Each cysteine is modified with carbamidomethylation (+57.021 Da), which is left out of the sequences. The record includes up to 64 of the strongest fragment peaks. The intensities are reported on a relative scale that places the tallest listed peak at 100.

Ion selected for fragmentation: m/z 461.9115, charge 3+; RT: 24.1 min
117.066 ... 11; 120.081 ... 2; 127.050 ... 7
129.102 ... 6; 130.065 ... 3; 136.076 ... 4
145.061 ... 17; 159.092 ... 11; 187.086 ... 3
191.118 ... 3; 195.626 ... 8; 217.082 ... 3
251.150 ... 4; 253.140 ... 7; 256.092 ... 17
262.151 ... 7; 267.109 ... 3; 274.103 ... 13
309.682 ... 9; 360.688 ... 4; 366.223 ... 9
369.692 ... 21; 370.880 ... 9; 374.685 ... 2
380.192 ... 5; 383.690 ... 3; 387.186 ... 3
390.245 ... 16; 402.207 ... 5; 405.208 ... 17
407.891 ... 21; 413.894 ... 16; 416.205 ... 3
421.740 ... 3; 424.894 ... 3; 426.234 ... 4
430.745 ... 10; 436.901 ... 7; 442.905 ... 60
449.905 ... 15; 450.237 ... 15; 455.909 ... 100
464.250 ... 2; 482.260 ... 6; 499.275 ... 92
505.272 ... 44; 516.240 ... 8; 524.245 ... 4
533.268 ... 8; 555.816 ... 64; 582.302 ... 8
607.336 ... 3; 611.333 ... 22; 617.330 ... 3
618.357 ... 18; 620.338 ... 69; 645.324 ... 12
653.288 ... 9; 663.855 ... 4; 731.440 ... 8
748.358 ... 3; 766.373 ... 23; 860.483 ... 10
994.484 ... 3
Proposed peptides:
1) GSELHEIIDKSR (0.99)
Explained intensity: 78%; Bond coverage: 10 of 11; Observed mass: 1382.713 Da; Residues the ladder does not order: S11-R12
Interpreted peaks:
a2+ 117.066
b2-H2O+ 127.050
b2+ 145.061
y3++ 195.626
SE internal 217.082
LH internal 251.150
y4++ 253.140
b3-H2O+ 256.092
y2+ 262.151
HE internal 267.109
b3+ 274.103
y5++ 309.682
y6++ 366.223
y9+++ 370.880
b7-H2O++ 374.685
ELH internal 380.192
b7++ 383.690
b4+ 387.186
y3+ 390.245
y10+++ 413.894
y7-H2O++ 421.740
y7++ 430.745
y11+++ 442.905
parent-H2O+++ 455.909
y8++ 499.275
y4+ 505.272
b5+ 524.245
y9++ 555.816
y10-H2O++ 611.333
y5+ 618.357
y10++ 620.338
b6+ 653.288
y11++ 663.855
y6+ 731.440
b7-H2O+ 748.358
b7+ 766.373
y7+ 860.483
b9+ 994.484

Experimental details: Sample conditions: run type: standard. Fragmentation used: HCD. Sample: chemically synthesised peptides.